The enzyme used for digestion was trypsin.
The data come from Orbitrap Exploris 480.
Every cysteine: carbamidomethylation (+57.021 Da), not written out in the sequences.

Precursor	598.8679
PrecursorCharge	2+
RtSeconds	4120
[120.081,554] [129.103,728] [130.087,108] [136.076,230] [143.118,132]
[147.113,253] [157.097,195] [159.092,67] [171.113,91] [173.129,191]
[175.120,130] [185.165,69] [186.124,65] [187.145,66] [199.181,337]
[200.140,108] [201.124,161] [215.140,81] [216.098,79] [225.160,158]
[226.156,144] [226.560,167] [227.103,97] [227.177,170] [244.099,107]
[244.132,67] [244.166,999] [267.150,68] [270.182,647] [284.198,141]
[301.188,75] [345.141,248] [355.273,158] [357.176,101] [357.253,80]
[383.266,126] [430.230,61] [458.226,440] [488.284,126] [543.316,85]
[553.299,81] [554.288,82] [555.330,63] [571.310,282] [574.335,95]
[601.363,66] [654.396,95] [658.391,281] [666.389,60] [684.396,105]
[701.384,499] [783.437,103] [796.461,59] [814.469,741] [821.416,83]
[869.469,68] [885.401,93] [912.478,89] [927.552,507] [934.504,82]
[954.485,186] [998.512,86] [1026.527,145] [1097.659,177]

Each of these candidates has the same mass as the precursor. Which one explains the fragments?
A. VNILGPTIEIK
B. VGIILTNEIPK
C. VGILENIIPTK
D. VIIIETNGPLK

Answer: B
Tally of matched b and y ions: 2 for A, 10 for B, 7 for C and 3 for D.

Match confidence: 99%
Interpreted peaks: 147.113 y1 | 244.166 y2 | 357.253 y3 | 701.384 y6 | 814.469 y7 | 927.552 y8 | 1097.659 y10 | 157.097 b2 | 270.182 b3 | 383.266 b4 | 130.087 y1-NH3 | 226.156 y2-H2O | 796.461 y7-H2O | 129.103 a2 | 355.273 a4 | 143.118 internal GI-CO | 171.113 internal GI | 187.145 internal LT-CO | 199.181 internal II-CO | 215.140 internal LT | 216.098 internal TN | 227.177 internal II | 284.198 internal GII | 345.141 internal TNE | 357.176 internal NEI | 458.226 internal LTNE